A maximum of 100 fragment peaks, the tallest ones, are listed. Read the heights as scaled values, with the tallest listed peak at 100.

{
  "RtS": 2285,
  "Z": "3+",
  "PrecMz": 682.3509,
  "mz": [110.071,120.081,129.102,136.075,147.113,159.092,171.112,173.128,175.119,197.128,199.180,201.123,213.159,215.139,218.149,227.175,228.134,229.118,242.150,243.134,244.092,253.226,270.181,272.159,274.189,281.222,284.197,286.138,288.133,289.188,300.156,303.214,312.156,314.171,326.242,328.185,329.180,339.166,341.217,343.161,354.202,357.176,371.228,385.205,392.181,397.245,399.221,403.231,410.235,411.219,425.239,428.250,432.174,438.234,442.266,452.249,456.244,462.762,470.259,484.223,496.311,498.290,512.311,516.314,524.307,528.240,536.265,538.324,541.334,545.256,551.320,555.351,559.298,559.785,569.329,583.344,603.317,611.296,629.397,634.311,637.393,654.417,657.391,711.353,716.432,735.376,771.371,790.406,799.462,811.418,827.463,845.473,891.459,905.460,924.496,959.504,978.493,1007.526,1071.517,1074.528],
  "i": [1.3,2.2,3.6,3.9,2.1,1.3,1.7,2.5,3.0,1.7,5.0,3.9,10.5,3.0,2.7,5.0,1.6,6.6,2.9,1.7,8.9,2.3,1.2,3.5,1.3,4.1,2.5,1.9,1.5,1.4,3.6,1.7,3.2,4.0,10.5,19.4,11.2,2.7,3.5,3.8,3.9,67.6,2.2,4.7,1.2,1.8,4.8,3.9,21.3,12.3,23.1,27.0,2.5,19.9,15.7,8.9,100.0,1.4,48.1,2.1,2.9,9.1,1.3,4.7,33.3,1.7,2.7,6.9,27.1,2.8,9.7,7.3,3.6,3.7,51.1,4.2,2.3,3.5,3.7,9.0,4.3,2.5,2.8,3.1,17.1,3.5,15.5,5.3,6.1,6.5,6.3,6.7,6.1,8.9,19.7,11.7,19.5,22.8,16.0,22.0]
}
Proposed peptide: ELAISTENIDNESLLNAAK (confidence 0.90)
Elemental formula: C86H145N23O34
Precursor error: -0.8 ppm
Share of listed intensity explained: 11%
Bond coverage: 12 of 18
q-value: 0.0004
Source protein: T-complex protein 1 subunit alpha (PPAR00522_LOCUS1651, A0A7S0UNY5)
Stretches of unproven order: E1-L2, I4-I9
Explained peaks:
129.102 → y1-H2O+
147.113 → y1+
201.123 → y2-NH3+
215.139 → a2+
218.149 → y2+
243.134 → b2+
272.159 → y3-NH3+
289.188 → y3+
314.171 → b3+
403.231 → y4+
516.314 → y5+
629.397 → y6+
716.432 → y7+
827.463 → y8-H2O+
845.473 → y8+
959.504 → y9+
1074.528 → y10+
Probable co-eluting peptide: SPTWIDYINSVHGNTAGSK, 3+, precursor 683.00. Ions: b3+ 286.138, y7+ 634.311, y8+ 771.371, y11+ 1071.517

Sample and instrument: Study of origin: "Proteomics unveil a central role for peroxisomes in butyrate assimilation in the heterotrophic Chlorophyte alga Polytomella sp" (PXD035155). The specimen is from Polytomella sp. SAG 198.80. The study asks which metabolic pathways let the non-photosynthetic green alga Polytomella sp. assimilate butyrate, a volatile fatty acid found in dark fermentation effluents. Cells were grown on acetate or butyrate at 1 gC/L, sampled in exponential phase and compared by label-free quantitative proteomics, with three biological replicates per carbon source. The sample: strain: SAG 198.80; material: cells; medium: HBP medium with butyrate (1 gC/L); time: exponential growth phase. The digest was prepared with trypsin. The peptides were measured on Q Exactive HF.